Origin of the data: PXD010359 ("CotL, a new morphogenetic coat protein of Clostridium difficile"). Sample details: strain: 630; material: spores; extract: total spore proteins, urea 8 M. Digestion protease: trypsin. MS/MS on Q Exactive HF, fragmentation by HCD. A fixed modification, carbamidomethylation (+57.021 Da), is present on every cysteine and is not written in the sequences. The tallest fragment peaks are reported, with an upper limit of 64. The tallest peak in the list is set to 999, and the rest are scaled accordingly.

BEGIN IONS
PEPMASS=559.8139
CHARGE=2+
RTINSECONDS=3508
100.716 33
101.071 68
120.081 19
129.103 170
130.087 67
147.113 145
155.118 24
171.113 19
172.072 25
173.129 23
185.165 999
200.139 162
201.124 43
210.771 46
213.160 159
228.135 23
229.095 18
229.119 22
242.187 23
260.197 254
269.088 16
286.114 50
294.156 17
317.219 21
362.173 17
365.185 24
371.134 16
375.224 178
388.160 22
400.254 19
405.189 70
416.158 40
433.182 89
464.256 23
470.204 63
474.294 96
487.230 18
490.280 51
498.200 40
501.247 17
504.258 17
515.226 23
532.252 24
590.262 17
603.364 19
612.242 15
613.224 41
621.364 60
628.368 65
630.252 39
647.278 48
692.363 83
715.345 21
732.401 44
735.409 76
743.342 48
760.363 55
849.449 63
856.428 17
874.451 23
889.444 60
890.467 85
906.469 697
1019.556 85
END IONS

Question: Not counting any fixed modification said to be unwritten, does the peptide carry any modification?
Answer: No, nothing to report.

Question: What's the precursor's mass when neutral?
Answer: From (m/z − 1.00728) × 2 we get 1117.613 Da.

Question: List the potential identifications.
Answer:
1. VIGNNFVDIK	0.99

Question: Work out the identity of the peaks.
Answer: 120.08 imm. F, 129.10 y1-H2O+, 130.09 y1-NH3+, 147.11 y1+, 171.11 internal IG, 172.07 internal GN, 185.17 a2+, 201.12 internal DI-CO, 213.16 b2+, 229.10 internal NN, 229.12 internal DI, 242.19 a3+, 260.20 y2+, 286.11 internal GNN, 362.17 internal FVD, 375.22 y3+, 433.18 internal GNNF, 474.29 y4+, 621.36 y5+, 735.41 y6+, 849.45 y7+, 889.44 y8-NH3+, 906.47 y8+, 1019.56 y9+

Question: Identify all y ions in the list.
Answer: y1, y2, y3, y4, y5, y6, y7, y8 and y9.

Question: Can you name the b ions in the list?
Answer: b2.